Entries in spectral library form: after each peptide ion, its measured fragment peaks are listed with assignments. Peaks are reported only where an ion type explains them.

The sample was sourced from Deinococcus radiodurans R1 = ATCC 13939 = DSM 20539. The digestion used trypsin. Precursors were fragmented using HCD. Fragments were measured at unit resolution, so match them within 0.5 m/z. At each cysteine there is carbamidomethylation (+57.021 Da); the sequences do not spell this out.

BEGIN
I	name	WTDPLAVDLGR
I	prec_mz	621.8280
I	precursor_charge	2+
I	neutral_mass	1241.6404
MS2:
840.7: 100 <y8+>
460.5: 37 <y4+>
630.4: 35 <y6+>
1056.7: 33 <y10+>
955.7: 30 <y9+>
559.5: 28 <y5+>
345.3: 24 <y3+>
175.2: 22 <y1+>
270.3: 16 <b2-H2O+>
215.2: 15 <y2-NH3+>
END
How sure: very strong

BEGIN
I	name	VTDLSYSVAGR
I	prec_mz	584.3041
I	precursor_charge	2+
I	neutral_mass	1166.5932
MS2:
739.5: 100 <y7+>
967.7: 76 <y9+>
316.2: 66 <b3+>
489.3: 53 <y5+>
1068.8: 45 <y10+>
652.5: 39 <y6+>
303.3: 32 <y3+>
173.1: 32 <a2+>
136.1: 32 <Y immonium>
201.2: 28 <b2+>
175.2: 24 <y1+>
298.1: 23 <b3-H2O+>
968.8: 22 <y9+ 13C>
384.3: 17 <y4-H2O+>
232.3: 15 <y2+>
471.3: 15 <y5-H2O+>
401.3: 12 <a4+>
END
How sure: very strong

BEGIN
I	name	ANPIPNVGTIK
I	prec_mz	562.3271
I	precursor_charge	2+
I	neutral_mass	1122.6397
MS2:
728.6: 100 <y7+>
186.2: 32 <b2+>
938.7: 31 <y9+>
729.7: 23 <y7+ 13C>
169.2: 13 <b2-NH3+>
553.7: 12 <prec-H2O++>
283.2: 12 <b3+>
368.2: 11 <a4+>
129.2: 10 <y1-H2O+>
864.6: 9 <b9+>
710.5: 8 <y7-H2O+>
763.4: 7 <b8+>
396.4: 6 <b4+>
939.7: 5 <y9+ 13C>
865.7: 5 <b9+ 13C>
361.5: 4 <y3+>
END
How sure: very strong